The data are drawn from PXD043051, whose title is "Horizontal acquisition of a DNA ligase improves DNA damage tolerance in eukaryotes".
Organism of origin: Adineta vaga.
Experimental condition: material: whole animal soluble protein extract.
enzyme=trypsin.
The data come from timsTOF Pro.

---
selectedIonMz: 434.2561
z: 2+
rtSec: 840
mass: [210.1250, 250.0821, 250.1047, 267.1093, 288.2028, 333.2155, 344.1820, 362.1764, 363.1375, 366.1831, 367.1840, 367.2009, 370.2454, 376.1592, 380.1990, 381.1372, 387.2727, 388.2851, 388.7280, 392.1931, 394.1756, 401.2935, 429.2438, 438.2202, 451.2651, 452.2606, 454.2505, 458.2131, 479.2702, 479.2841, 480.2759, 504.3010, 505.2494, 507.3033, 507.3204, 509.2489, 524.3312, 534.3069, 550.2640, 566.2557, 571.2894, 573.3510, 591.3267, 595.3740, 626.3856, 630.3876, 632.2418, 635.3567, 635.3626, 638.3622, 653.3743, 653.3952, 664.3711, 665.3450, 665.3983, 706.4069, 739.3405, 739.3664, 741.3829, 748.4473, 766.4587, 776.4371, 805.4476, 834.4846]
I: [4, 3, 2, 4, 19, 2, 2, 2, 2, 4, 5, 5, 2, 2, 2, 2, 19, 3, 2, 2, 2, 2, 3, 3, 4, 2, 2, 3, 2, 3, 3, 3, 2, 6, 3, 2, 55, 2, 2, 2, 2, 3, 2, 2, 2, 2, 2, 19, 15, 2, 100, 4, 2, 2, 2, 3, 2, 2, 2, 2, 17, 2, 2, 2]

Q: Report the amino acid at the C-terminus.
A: Arginine (R).

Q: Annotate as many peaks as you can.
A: {"internal EH": 267.1093, "y2": 288.2028, "b3": 344.1820, "y3-NH3": 370.2454, "y3": 387.2727, "y4-NH3": 507.3033, "y4": 524.3312, "y5-H2O": 635.3626, "y5": 653.3743, "y6-H2O": 748.4473, "y6": 766.4587}

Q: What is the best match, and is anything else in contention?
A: TLEHVLR
Conf.: 98%

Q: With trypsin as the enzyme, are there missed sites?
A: Missed cleavages: none.